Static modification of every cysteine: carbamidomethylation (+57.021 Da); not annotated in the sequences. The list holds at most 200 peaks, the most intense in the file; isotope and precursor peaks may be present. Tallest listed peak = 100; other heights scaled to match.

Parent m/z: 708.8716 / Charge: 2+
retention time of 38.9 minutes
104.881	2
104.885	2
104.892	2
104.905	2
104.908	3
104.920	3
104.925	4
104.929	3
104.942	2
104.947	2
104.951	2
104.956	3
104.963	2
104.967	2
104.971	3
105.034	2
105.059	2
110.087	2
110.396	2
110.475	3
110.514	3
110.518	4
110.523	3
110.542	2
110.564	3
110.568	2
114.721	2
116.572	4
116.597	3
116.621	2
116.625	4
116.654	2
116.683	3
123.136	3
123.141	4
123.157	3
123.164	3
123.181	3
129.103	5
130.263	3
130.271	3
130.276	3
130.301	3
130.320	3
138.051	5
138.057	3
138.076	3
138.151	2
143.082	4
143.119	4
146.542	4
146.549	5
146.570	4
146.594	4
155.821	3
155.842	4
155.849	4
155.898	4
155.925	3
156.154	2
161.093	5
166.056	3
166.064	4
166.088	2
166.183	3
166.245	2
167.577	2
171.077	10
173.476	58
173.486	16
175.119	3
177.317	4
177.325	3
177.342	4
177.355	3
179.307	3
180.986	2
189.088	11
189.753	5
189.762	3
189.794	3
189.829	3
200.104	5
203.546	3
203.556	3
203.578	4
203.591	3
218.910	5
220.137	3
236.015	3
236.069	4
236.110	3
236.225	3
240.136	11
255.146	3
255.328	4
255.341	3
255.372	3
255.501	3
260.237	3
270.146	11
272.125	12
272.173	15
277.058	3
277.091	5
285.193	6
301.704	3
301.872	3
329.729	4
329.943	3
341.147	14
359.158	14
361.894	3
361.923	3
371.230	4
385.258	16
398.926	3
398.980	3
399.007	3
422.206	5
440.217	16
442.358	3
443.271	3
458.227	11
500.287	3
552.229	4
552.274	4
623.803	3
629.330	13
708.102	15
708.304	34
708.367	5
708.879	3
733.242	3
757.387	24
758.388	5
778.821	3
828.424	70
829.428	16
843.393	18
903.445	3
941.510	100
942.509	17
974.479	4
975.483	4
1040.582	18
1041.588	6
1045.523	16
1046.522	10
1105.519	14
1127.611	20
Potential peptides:
1. TSTSVIAQEDLPR - 99%
Mods: none; Elemental formula: C59H101N17O23; Monoisotopic mass: 1415.7256 Da; Precursor mass error: +2.1 ppm; Share of listed intensity explained: 40%; Source protein: Translation initiation factor IF-2 (infB, Q72ER1); Protein positions: 35-47; Protein's organism: Nitratidesulfovibrio vulgaris; Residues whose order the peaks leave open: T1-S2
Peak labels:
175.119,y1
272.173,y2
385.258,y3
500.287,y4
629.330,y5
757.387,y6
828.424,y7
941.510,y8
1040.582,y9
1127.611,y10
189.088,b2
255.146,y2-NH3
171.077,b2-H2O
272.125,b3-H2O
359.158,b4-H2O
458.227,b5-H2O
161.093,a2
200.104,int(AQ)
758.388,y6 isotope
829.428,y7 isotope
942.509,y8 isotope
1041.588,y9 isotope
Probable second peptide in the scan: EKIAAEEQAEAVK, charge 2, m/z 708.37; its peaks: b3 371.230, y8 903.445, y9 974.479, y10 1045.523

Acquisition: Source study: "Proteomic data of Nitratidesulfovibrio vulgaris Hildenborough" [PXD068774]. Sampled organism(s): Nitratidesulfovibrio vulgaris str. Hildenborough. Conditions of this sample: strain: Hildenborough DSM 644; material: whole cell pellet; treatment: no sulfamethoxazole; dose: 0 µM; medium: hydrogen, acetate, sulfate; time: day 31, late stationary phase; extract: tryptic digest of crude extract. Cleaved with trypsin. The fragmentation method was HCD, and the measurements were made on Orbitrap Fusion.